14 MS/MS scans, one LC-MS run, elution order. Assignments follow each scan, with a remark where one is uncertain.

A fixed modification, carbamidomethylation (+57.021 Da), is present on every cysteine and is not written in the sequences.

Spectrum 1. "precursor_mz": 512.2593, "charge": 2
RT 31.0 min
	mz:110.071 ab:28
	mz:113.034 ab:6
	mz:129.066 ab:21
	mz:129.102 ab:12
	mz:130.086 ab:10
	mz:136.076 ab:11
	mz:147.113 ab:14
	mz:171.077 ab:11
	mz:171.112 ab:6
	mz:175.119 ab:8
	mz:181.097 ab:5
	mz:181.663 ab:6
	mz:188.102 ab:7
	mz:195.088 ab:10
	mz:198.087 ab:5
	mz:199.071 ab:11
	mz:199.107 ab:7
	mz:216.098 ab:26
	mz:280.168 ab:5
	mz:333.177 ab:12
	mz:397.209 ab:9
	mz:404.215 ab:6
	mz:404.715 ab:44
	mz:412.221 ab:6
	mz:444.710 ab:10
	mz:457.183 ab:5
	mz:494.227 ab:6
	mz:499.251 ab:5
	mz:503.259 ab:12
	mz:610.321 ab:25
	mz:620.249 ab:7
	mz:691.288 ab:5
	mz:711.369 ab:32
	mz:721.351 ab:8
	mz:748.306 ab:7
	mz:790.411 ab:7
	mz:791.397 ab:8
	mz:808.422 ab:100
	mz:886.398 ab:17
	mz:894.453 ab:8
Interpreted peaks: 147.113 is y1+, 397.209 is y3+, 610.321 is y5+, 711.369 is y6+, 808.422 is y7+, 404.715 is y7++, 216.098 is b2+, 129.102 is y1-H2O+, 130.086 is y1-NH3+, 494.227 is y4-NH3+, 790.411 is y7-H2O+, 791.397 is y7-NH3+, 198.087 is b2-H2O+, 199.071 is b2-NH3+, 188.102 is a2+, 503.259 is p-H2O++, 171.112 is int PT-CO, 181.097 is int PT-H2O, 199.107 is int PT, 412.221 is int NPTV, 499.251 is int PTVNS, 136.076 is imm Y
Best hit: TNPTVNSYK
Est. probability: 99%
Next best: none found

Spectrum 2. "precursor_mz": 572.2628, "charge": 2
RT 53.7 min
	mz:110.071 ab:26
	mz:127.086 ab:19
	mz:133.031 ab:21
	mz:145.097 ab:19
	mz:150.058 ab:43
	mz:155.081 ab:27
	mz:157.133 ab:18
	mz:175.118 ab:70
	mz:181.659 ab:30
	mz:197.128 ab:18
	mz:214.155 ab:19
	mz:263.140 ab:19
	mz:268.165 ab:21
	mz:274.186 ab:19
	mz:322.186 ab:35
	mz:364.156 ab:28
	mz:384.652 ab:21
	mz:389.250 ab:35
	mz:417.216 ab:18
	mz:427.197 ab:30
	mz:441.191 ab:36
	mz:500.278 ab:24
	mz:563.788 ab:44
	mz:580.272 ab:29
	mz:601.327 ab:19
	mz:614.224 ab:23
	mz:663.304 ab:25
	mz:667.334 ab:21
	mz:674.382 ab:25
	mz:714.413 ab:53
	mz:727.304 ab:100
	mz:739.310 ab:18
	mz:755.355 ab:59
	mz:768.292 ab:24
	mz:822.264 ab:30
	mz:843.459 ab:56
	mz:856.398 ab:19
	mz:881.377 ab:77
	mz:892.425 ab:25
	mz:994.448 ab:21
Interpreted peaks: 150.058 is y1+, 263.140 is y2+, 417.216 is y4+, 580.272 is b5+, 727.304 is b6+, 364.156 is b6++, 881.377 is b8+, 441.191 is b8++, 994.448 is b9+, 663.304 is b6-CH4SO+, 157.133 is a2+, 268.165 is int PGL, 110.071 is imm H
Best hit: IAEHEM[+15.9949]PGLM
Est. probability: 60%
Next best: none found

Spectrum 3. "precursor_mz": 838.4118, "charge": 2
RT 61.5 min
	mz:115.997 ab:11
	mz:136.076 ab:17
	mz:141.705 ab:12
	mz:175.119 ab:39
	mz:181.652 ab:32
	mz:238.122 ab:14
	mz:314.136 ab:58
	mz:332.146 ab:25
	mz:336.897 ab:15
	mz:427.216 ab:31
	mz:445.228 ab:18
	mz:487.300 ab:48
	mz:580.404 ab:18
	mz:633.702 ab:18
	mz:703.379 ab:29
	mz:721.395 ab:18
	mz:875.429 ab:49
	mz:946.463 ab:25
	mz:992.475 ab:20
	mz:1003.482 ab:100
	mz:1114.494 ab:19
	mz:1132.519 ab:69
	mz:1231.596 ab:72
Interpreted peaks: 175.119 is y1+, 487.300 is y5+, 703.379 is y7+, 875.429 is y9+, 946.463 is y10+, 1003.482 is y11+, 1132.519 is y12+, 1231.596 is y13+, 332.146 is b3+, 445.228 is b4+, 314.136 is b3-H2O+, 427.216 is b4-H2O+
Best hit: ETTIVEGAGDTDAIAGR
Est. probability: 99%
Next best: none found

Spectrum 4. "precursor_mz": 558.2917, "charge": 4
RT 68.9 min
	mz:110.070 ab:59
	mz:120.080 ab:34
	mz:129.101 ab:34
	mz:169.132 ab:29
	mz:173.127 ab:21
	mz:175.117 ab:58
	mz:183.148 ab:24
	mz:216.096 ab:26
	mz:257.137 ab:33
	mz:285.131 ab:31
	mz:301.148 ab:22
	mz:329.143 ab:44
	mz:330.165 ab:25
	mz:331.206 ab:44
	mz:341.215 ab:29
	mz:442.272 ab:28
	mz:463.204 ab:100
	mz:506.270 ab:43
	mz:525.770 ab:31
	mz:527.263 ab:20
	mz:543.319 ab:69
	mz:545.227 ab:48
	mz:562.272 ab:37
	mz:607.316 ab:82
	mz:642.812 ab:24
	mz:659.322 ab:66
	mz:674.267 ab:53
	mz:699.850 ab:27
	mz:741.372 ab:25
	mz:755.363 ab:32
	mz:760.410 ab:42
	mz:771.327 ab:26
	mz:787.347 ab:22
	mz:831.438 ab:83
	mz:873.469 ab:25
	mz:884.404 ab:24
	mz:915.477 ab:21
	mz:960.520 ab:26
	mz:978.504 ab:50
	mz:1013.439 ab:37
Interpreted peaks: 175.117 is y1+, 506.270 is y4+, 607.316 is y5+, 642.812 is b13++, 755.363 is b15++, 442.272 is y4-CH4SO+, 543.319 is y5-CH4SO+, 110.070 is imm H
Best hit: NCGIHPVVVHGGGPQITAM[+15.9949]LR with an M+1 precursor
Est. probability: 90%
Next best: none found

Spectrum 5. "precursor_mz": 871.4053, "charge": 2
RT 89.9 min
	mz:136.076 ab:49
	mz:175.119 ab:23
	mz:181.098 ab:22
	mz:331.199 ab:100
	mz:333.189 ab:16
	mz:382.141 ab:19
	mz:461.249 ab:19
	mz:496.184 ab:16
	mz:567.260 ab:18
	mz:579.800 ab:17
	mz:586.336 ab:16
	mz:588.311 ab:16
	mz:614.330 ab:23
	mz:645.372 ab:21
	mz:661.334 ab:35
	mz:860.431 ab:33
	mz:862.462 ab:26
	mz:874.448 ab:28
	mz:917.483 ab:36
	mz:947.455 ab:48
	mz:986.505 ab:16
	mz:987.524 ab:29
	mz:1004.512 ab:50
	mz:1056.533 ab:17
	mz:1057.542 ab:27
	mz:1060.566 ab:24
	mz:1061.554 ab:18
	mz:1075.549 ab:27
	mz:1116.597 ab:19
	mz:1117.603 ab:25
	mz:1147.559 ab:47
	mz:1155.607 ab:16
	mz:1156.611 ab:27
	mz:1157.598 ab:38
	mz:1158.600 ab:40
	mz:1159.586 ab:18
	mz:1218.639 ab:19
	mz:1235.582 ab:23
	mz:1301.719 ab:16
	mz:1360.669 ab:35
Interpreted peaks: 331.199 is y3+, 661.334 is y6+, 874.448 is y8+, 987.524 is y9+, 1147.559 is y10+, 1360.669 is y13+, 382.141 is b2+, 496.184 is b4+, 136.076 is imm Y
Best hit: YW[+31.9898]GGVCLNVGCIPSK
Est. probability: 90%
Next best: none found

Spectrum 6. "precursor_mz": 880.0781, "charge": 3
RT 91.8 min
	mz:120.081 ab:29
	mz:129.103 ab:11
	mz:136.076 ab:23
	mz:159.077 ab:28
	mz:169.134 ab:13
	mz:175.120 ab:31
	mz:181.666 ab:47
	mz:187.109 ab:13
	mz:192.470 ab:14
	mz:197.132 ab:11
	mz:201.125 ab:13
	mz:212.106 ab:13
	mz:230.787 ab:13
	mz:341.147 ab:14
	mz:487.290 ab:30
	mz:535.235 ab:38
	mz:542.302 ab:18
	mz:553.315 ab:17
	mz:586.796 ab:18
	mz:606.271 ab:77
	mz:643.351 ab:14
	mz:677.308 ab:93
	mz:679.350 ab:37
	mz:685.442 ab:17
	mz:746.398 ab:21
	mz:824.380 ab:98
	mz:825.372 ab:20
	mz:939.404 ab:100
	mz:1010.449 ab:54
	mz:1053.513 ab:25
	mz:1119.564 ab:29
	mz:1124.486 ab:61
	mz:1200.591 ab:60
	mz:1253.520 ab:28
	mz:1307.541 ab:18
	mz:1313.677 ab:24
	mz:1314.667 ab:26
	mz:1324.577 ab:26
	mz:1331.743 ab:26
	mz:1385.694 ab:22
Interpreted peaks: 175.120 is y1+, 535.235 is y4+, 606.271 is y5+, 677.308 is y6+, 824.380 is y7+, 939.404 is y8+, 1010.449 is y9+, 1124.486 is y10+, 1253.520 is y11+, 1324.577 is y12+, 159.077 is b2+, 542.302 is b6+, 679.350 is b7+, 1053.513 is b11+, 1200.591 is b12+, 1313.677 is b13+, 1307.541 is y12-NH3+, 212.106 is b3-H2O+, 341.147 is b4-NH3+, 120.081 is imm F, 136.076 is imm Y
Best hit: TGAQAIHPGYGFLAENADFAAACER with an M+1 precursor
Est. probability: 99%
Next best: none found

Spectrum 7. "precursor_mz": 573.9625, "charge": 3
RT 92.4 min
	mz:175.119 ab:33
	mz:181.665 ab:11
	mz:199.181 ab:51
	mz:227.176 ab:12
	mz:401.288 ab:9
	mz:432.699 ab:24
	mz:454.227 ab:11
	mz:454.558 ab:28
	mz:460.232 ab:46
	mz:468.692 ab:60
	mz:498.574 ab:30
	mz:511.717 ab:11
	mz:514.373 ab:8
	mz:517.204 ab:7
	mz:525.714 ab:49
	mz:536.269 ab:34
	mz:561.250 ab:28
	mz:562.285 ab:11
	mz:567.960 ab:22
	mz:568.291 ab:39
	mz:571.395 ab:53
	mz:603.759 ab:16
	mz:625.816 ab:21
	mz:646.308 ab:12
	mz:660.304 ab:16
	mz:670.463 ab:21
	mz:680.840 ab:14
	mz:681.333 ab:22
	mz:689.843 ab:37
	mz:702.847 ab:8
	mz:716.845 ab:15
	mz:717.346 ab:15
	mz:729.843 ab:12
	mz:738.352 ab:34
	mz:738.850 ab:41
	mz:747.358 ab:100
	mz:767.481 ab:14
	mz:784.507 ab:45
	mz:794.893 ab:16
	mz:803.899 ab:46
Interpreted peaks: 175.119 is y1+, 401.288 is y3+, 514.373 is y4+, 571.395 is y5+, 670.463 is y6+, 784.507 is y7+, 625.816 is y12++, 689.843 is y13++, 460.232 is y13+++, 747.358 is y14++, 498.574 is y14+++, 803.899 is y15++, 536.269 is y15+++, 227.176 is b2+, 767.481 is y7-NH3+, 680.840 is y13-H2O++, 681.333 is y13-NH3++, 738.352 is y14-H2O++, 738.850 is y14-NH3++, 794.893 is y15-H2O++, 199.181 is a2+, 567.960 is p-H2O+++, 568.291 is p-NH3+++
Best hit: LLDQGQAGDNVGLLLR with a calcium ion in place of two protons (+37.947 Da); the site is not settled
Est. probability: 90%
Next best: none found

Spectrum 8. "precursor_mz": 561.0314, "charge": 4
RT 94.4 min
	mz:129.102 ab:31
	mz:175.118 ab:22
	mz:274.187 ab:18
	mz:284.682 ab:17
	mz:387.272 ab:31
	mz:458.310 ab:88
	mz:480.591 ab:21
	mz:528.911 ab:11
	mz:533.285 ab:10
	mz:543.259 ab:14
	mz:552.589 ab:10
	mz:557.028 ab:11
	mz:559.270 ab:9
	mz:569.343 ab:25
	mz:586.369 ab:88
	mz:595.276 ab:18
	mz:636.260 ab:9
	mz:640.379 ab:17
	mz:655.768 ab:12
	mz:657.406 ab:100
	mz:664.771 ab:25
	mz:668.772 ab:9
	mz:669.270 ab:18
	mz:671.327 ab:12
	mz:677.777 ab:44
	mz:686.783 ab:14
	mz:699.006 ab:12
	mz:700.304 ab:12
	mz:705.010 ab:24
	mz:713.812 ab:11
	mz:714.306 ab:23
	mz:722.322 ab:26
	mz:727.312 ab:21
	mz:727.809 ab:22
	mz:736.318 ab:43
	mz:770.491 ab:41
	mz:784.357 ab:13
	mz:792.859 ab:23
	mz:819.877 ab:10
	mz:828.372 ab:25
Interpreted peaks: 175.118 is y1+, 274.187 is y2+, 387.272 is y3+, 458.310 is y4+, 586.369 is y5+, 657.406 is y6+, 770.491 is y7+, 559.270 is b5+, 636.260 is b13++, 686.783 is b14++, 736.318 is b15++, 792.859 is b16++, 828.372 is b17++, 569.343 is y5-NH3+, 640.379 is y6-NH3+, 677.777 is b14-H2O++, 727.312 is b15-H2O++, 727.809 is b15-NH3++
Best hit: KTDDVAGDGTTTATVLAQALVR + a calcium ion in place of two protons (+37.947 Da) (site open)
Est. probability: 40%
Next best: none found

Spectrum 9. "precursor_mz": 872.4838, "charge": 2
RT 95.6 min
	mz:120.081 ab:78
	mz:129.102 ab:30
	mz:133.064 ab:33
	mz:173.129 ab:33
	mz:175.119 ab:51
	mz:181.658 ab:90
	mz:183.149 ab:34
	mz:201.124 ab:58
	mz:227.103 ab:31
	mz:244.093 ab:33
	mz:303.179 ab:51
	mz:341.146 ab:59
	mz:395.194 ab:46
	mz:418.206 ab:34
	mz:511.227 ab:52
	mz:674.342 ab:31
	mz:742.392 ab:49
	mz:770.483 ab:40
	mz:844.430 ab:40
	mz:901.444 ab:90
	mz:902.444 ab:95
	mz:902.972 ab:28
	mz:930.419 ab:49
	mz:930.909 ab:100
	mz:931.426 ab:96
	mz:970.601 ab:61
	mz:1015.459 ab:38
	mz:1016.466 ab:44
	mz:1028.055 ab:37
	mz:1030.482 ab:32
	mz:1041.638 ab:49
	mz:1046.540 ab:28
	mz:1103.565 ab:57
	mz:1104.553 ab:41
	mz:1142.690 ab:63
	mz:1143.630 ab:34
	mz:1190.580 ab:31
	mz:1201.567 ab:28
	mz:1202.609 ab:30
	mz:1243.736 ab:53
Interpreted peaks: 175.119 is y1+, 770.483 is y7+, 970.601 is y9+, 1041.638 is y10+, 1142.690 is y11+, 1243.736 is y12+
Best hit: VAGDGTTTATVLAQALVR
Est. probability: 90%
Next best: none found

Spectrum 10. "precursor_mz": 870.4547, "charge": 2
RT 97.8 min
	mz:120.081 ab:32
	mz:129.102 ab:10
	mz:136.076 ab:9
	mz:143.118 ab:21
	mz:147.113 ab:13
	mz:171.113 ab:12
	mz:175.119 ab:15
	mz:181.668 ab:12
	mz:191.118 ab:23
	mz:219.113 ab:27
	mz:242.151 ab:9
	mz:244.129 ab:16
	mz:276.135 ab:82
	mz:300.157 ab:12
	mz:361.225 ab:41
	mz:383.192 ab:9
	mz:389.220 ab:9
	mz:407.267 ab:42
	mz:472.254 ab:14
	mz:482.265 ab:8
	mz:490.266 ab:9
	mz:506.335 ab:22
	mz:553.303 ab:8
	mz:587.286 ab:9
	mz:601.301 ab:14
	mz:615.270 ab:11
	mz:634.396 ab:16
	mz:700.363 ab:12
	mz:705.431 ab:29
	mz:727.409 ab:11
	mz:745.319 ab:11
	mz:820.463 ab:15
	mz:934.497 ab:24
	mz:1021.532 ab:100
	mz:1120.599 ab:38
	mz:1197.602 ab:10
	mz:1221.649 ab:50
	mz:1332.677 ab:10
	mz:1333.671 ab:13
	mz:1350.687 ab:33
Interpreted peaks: 147.113 is y1+, 407.267 is y3+, 506.335 is y4+, 634.396 is y6+, 705.431 is y7+, 820.463 is y8+, 934.497 is y9+, 1021.532 is y10+, 1120.599 is y11+, 1221.649 is y12+, 1350.687 is y13+, 219.113 is b2+, 276.135 is b3+, 389.220 is b4+, 129.102 is y1-H2O+, 1332.677 is y13-H2O+, 1333.671 is y13-NH3+, 601.301 is b6-H2O+, 700.363 is b7-H2O+, 191.118 is a2+, 361.225 is a4+, 143.118 is int GL-CO, 171.113 is int GL, 242.151 is int AGL, 300.157 is int GLE, 120.081 is imm F
Best hit: FAGLETVSNDAGAVFIK with an M+1 precursor
Est. probability: 99%
Next best: none found

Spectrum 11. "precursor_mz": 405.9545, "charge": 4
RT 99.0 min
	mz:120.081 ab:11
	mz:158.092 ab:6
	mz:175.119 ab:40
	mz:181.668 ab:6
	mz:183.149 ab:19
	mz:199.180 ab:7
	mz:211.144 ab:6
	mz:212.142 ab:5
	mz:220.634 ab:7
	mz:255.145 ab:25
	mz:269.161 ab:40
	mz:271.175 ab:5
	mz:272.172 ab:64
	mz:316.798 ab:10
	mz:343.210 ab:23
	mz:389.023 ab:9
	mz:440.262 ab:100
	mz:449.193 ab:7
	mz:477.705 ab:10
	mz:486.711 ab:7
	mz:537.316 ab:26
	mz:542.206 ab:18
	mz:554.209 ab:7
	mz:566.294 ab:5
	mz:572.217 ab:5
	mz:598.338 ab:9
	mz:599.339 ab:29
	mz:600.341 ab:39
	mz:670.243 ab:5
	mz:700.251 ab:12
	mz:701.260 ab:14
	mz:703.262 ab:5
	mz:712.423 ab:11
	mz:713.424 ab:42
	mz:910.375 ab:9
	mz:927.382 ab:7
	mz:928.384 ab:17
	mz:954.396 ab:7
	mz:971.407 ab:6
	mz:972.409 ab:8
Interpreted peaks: 175.119 is y1+, 272.172 is y2+, 343.210 is y3+, 440.262 is y4+, 220.634 is y4++, 537.316 is y5+, 269.161 is y5++, 700.251 is b6+, 971.407 is b9+, 158.092 is y1-NH3+, 255.145 is y2-NH3+, 199.180 is a2+, 183.149 is int IP-CO, 211.144 is int IP, 120.081 is imm F
Best hit: LLGSFELTGIPPAPR with an iron(III) ion in place of three protons (+52.911 Da); the site is not settled
Est. probability: 90%
Next best: none found

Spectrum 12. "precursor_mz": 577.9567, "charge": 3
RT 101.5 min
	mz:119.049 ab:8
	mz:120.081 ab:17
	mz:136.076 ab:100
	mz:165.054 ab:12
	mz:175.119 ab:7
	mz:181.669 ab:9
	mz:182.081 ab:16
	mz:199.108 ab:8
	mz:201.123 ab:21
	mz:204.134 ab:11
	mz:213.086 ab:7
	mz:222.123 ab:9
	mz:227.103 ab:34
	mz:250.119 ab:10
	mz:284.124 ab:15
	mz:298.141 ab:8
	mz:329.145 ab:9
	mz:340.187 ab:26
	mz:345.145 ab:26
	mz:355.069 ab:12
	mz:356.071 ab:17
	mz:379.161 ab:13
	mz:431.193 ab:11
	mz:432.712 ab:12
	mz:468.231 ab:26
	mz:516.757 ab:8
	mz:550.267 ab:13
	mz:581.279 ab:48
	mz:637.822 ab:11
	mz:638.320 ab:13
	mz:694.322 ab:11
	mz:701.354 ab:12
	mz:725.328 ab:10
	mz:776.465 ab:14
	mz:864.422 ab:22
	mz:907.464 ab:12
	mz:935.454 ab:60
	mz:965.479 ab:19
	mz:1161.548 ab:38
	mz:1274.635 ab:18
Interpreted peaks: 182.081 is y1+, 345.145 is y2+, 701.354 is b5+, 864.422 is b6+, 432.712 is b6++, 935.454 is b7+, 468.231 is b7++, 516.757 is b8++, 1161.548 is b9+, 581.279 is b9++, 1274.635 is b10+, 637.822 is b10++, 907.464 is a7+, 199.108 is int PE-CO, 227.103 is int PE, 298.141 is int APE, 340.187 is int PEL, 120.081 is imm F, 136.076 is imm Y, 638.320 is b10++ iso1
Best hit: RHPYFYAPELLYY
Est. probability: 99%
Next best: none found

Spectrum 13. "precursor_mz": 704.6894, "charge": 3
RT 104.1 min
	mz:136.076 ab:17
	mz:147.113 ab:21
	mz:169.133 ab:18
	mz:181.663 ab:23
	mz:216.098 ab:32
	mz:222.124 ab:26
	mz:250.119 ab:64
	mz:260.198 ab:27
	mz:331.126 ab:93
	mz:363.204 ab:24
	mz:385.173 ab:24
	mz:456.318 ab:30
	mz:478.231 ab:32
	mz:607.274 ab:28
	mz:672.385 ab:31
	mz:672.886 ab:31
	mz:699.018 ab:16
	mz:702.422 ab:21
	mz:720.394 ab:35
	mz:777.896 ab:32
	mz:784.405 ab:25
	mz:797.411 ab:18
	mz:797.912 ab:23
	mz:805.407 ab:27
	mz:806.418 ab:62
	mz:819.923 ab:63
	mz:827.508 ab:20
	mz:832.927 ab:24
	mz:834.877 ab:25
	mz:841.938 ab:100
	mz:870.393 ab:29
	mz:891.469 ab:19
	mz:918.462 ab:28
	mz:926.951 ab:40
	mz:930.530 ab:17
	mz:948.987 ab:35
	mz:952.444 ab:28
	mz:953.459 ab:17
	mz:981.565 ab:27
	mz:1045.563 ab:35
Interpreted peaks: 147.113 is y1+, 260.198 is y2+, 806.418 is y16++, 841.938 is y17++, 891.469 is y18++, 948.987 is y19++, 216.098 is b2+, 331.126 is b3+, 797.411 is y16-H2O++, 797.912 is y16-NH3++, 832.927 is y17-H2O++, 699.018 is p-NH3+++
Best hit: TNDVAGDGTTTATILAQALIK with a calcium ion in place of two protons (+37.947 Da); the site is not settled
Est. probability: 40%
Next best: none found

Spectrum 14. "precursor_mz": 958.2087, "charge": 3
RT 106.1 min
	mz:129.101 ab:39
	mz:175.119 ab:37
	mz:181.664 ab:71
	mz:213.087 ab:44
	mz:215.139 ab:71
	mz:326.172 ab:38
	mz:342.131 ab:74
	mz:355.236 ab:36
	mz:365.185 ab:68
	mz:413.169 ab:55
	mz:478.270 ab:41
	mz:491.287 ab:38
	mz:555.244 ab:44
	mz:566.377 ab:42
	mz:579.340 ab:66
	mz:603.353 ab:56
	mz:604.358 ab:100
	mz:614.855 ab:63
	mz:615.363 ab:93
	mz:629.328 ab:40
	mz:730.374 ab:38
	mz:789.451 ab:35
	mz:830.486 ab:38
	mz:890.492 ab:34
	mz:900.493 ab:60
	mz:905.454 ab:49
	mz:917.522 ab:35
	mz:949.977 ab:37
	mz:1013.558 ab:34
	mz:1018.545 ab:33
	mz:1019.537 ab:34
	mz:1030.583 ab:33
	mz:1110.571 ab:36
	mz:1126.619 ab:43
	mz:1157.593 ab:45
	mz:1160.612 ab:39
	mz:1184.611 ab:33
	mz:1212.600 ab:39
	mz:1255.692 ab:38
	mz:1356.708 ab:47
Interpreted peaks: 365.185 is y3+, 478.270 is y4+, 830.486 is y8+, 917.522 is y9+, 1030.583 is y10+, 789.451 is b8+, 890.492 is b9+, 579.340 is b12++, 614.855 is b13++, 129.101 is y1-H2O+, 900.493 is y9-NH3+, 1013.558 is y10-NH3+
Best hit: TAPVHAVITPVAAVAASGIDLSGPVVIAM[+15.9949]K with an M+1 precursor
Est. probability: 90%
Next best: none found

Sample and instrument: Material from Mycobacterium tuberculosis H37Rv was analysed. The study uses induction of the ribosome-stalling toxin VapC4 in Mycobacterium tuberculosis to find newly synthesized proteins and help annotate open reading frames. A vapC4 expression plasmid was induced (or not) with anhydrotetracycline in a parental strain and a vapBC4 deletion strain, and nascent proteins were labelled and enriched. The peptides come from proteins digested with trypsin. The data come from Orbitrap Eclipse.